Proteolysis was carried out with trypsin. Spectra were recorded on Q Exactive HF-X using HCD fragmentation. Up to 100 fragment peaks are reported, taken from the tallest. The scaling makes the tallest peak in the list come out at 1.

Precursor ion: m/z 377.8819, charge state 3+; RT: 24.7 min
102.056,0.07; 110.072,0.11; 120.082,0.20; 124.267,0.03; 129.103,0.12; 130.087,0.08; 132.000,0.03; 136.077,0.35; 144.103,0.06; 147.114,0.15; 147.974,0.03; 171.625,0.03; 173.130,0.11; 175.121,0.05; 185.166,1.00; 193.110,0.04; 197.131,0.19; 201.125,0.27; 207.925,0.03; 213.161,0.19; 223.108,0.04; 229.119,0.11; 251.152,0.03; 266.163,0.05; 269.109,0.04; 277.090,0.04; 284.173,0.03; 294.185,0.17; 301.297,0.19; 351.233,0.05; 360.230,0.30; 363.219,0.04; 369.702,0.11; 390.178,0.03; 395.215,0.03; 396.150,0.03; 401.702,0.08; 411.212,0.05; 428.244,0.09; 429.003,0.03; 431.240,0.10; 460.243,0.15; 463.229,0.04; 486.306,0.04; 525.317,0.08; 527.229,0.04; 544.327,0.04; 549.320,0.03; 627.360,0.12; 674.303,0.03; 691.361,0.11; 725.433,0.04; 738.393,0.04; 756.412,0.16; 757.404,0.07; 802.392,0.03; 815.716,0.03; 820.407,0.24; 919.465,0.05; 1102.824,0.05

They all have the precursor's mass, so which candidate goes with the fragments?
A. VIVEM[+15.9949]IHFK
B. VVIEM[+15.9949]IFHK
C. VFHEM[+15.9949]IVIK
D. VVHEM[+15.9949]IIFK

A - VIVEM[+15.9949]IHFK. In terms of matched b and y ions, the counts are 9 for A, 6 for B, 1 for C and 2 for D.

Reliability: firm, 99%
Peak annotations: immonium E = 102.056, immonium H = 110.072, immonium F = 120.082, y1-H2O+ = 129.103, y1-NH3+ = 130.087, y1+ = 147.114, a2+ = 185.166, VE-CO internal = 201.125, b2+ = 213.161, VE internal = 229.119, IH internal = 251.152, y2+ = 294.185, y6-H2O++ = 401.702, y7-CH4SO++ = 428.244, y3+ = 431.240, y7++ = 460.243, EM[+15.9949]IH internal = 527.229, y4+ = 544.327, y5+ = 691.361, y6-CH4SO+ = 756.412, y6-H2O+ = 802.392, y6+ = 820.407, y7+ = 919.465